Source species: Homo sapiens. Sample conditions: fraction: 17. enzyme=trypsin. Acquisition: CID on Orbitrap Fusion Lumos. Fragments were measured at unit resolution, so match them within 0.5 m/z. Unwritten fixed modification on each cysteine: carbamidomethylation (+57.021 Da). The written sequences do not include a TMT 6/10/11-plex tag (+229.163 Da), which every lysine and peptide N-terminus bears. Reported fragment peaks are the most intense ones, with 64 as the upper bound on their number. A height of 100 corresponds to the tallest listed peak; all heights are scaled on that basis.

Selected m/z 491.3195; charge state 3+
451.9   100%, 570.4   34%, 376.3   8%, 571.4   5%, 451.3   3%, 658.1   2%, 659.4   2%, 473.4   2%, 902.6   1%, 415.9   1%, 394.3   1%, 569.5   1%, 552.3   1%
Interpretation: KLSDPPK (probable, 95%)
Chemical formula: C59[13C]12H121N12[15N]3O17; Error: -0.8 ppm; Intensity explained: 93%; From protein: N-lysine methyltransferase SMYD2 (SMYD2, Q9NRG4); Measured neutral mass: 1470.937 Da; Order not shown by the fragments: K1-D4
Ions assigned: 376.3 y1 +K, 473.4 y2 +P, 570.4 y3 +P, 902.6 b4, 451.9 b4++, 571.4 y3 isotope